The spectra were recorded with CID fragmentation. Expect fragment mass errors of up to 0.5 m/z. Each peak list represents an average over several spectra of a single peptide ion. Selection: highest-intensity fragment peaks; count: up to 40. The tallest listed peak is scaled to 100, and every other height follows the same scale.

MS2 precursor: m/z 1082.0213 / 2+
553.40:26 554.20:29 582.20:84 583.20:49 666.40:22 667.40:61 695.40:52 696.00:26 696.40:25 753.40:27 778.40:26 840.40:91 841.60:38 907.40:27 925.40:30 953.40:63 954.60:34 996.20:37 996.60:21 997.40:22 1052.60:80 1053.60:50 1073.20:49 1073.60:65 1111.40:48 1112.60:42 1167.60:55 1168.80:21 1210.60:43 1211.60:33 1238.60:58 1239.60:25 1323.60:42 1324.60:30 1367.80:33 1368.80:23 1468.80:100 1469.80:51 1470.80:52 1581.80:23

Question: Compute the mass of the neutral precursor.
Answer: 2162.028 Da, obtained as 2 × (m/z − 1.00728).

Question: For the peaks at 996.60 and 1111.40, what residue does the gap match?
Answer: The two peaks differ by 114.80; this matches aspartate (D), residue mass 115.03.

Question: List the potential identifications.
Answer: Q(-17.03)FGEHITEADVISSLYSQR (confident, 99%)

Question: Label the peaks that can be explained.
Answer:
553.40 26 y4
554.20 29 a5
582.20 84 b5
583.20 49 n/a
666.40 22 y5
667.40 61 n/a
695.40 52 b6
696.00 26 n/a
696.40 25 n/a
753.40 27 y6
778.40 26 b7-H2O
840.40 91 y7
841.60 38 y7 iso1
907.40 27 b8-H2O
925.40 30 b8
953.40 63 y8
954.60 34 y8 iso1
996.20 37 n/a
996.60 21 b9
997.40 22 n/a
1052.60 80 y9
1053.60 50 y9 iso1
1073.20 49 prec-H2O++
1073.60 65 n/a
1111.40 48 b10
1112.60 42 b10 iso1
1167.60 55 y10
1168.80 21 n/a
1210.60 43 b11
1211.60 33 b11 iso1
1238.60 58 y11
1239.60 25 y11 iso1
1323.60 42 b12
1324.60 30 b12 iso1
1367.80 33 y12
1368.80 23 y12 iso1
1468.80 100 y13
1469.80 51 y13 iso1
1470.80 52 n/a
1581.80 23 y14

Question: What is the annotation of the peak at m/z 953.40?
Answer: You are looking at y8 at m/z 953.40, which corresponds to the last 8 residues (ISSLYSQR), charge 1+.